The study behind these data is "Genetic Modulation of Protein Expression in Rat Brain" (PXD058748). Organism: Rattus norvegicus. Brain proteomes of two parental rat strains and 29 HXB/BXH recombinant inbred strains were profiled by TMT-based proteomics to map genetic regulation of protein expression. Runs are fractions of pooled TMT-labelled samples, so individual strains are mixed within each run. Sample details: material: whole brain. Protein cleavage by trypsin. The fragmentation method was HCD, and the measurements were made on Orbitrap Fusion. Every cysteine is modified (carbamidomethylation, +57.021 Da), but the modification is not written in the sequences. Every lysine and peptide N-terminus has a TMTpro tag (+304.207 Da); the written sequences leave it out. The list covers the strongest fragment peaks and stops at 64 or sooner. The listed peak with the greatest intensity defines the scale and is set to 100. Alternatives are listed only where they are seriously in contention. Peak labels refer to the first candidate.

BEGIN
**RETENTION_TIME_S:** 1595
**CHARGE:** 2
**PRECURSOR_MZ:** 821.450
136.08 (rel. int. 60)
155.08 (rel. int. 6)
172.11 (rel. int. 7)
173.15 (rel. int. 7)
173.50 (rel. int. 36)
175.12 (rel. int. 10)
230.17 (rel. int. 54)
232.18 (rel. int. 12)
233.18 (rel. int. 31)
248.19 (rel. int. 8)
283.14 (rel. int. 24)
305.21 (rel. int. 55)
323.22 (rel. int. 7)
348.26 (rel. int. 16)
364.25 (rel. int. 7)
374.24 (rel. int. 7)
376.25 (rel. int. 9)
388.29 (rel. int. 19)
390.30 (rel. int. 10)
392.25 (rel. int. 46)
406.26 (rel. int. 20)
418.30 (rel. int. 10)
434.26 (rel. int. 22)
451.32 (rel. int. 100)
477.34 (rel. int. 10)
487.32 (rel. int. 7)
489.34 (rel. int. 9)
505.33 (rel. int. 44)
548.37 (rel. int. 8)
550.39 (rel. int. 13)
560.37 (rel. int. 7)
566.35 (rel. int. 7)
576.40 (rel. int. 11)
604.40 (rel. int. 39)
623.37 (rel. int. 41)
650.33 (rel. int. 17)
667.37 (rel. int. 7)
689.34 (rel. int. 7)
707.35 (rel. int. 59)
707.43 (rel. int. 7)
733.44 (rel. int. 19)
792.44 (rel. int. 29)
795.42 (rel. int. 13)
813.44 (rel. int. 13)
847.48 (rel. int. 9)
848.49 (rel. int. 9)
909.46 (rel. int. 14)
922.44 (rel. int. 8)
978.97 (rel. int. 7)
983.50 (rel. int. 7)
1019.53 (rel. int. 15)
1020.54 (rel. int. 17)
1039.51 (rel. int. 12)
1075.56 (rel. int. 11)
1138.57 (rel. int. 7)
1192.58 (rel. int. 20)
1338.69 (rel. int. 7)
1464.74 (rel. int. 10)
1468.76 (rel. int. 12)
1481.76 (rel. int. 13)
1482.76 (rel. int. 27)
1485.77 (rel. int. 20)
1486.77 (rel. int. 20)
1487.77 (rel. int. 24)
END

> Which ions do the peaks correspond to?
y1 (451.32), y2 (566.35), y3 (623.37), y5 (795.42), y6 (909.46), b1 (392.25), b2 (505.33), b3 (604.40), b4 (733.44), b5 (847.48), b7 (1019.53), b2-H2O (487.32), a1 (364.25), a2 (477.34), a3 (576.40), cleaved tag (305.21), b5 isotope (848.49), b7 isotope (1020.54)

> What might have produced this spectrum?
SLVENGDGDK [almost certain, 99%]

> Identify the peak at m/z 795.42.
m/z 795.42 is labelled y5, which refers to the last 5 residues (GDGDK), charge 1+.

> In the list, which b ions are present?
b1, b2, b3, b4, b5 and b7.